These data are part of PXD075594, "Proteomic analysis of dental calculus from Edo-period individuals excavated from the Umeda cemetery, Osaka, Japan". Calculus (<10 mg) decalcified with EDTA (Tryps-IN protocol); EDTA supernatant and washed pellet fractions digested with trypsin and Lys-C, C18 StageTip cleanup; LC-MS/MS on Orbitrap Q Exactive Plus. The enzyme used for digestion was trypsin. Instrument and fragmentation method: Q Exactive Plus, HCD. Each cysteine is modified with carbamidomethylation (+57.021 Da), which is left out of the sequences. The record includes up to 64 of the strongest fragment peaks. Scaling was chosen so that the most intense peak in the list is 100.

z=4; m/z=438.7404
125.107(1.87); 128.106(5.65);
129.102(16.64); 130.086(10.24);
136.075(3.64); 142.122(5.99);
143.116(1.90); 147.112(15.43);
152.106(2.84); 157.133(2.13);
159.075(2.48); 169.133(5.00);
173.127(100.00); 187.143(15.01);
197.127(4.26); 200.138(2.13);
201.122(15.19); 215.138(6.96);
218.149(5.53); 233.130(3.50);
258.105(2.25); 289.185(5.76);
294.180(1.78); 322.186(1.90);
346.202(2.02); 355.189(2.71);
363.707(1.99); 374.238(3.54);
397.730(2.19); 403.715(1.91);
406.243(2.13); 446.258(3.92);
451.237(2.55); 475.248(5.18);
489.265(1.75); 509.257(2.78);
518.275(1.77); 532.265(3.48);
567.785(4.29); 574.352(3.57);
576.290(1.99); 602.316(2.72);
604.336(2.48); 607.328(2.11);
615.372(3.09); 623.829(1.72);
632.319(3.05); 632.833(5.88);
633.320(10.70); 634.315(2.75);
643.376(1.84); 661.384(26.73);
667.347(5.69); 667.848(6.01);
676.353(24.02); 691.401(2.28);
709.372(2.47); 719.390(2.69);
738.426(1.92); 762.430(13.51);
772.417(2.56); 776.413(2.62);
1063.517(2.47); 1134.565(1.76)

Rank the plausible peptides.
SISLSGHRAPIGTGEAAK
Estimated probability: 99%

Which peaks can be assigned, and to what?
[(129.102, "y1-H2O"), (130.086, "y1-NH3"), (147.112, "y1"), (159.075, "GT internal"), (173.127, "a2"), (200.138, "y2-H2O"), (201.122, "b2"), (218.149, "y2"), (258.105, "GEA internal"), (289.185, "y3"), (451.237, "y14+++"), (475.248, "y5"), (576.290, "y6"), (623.829, "y13-H2O++"), (632.833, "y13++"), (633.320, "y7"), (667.347, "y14-H2O++"), (667.848, "y14-H2O++ 13C"), (676.353, "y14++"), (776.413, "y16++")]

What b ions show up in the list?
b2.